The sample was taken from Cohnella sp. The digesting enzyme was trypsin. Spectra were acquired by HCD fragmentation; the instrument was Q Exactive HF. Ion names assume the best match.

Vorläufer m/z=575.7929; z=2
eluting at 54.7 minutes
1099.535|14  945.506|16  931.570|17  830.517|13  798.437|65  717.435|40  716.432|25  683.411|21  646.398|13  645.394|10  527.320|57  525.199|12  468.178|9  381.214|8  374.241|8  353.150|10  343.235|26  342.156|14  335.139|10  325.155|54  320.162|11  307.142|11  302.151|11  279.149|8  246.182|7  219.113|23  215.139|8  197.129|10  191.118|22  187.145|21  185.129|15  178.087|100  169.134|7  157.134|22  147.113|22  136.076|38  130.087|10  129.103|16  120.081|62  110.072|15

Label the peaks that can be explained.
y(1) (147.11), y(2) (246.18), y(3) (343.24), y(5) (527.32), y(7) (683.41), y(8) (798.44), y(9) (945.51), b(2) (353.15), b(3) (468.18), b(4) (525.20), y(1)-H2O (129.10), y(1)-NH3 (130.09), b(2)-H2O (335.14), a(1) (178.09), a(2) (325.16), int. VP-CO (169.13), int. VP (197.13), int. VPSP (381.21), F immonium (120.08), Y immonium (136.08)

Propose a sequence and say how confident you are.
1) [+42.0106]-YFDGVPSPVK: 0.85

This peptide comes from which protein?
Isocitrate dehydrogenase [NADP] (icd, A0ABT6TD27, Cohnella hashimotonis), residues 133 to 142.

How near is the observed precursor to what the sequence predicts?
Against the calculated m/z of 575.7926, the error is +0.5 ppm.

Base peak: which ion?
The identity of the m/z 178.087 peak is a(1): the first residue (Y), charge 1+, minus CO.